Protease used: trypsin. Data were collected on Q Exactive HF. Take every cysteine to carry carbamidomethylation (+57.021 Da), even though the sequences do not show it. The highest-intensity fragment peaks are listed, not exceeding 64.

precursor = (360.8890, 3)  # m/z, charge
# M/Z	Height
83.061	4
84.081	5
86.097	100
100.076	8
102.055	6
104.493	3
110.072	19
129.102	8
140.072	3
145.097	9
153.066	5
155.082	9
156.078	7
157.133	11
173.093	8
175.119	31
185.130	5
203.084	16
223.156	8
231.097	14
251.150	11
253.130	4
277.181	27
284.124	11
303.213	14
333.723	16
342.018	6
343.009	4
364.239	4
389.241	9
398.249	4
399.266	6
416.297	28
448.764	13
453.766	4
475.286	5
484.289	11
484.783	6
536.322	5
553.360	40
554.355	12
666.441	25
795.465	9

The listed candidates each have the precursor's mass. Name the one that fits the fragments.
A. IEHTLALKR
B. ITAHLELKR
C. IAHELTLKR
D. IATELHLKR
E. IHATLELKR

Answer: D
Matched fragment ions of the b and y series: 5 for A, 7 for B, 7 for C, 12 for D and 7 for E.

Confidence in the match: 99%
Peak annotations: immonium K-NH3 (84.08); immonium L/I (86.10); immonium E (102.06); immonium H (110.07); internal-AT-CO (145.10); internal-AT-H2O (155.08); a2+ (157.13); internal-AT (173.09); y1+ (175.12); b2+ (185.13); internal-LH-CO (223.16); internal-TE (231.10); internal-LH (251.15); y4++ (277.18); y2+ (303.21); y5++ (333.72); y6-H2O++ (389.24); y6++ (398.25); y3-NH3+ (399.27); y3+ (416.30); y7++ (448.76); b8++ (453.77); y8-H2O++ (475.29); y8++ (484.29); y4-NH3+ (536.32); y4+ (553.36); y5+ (666.44)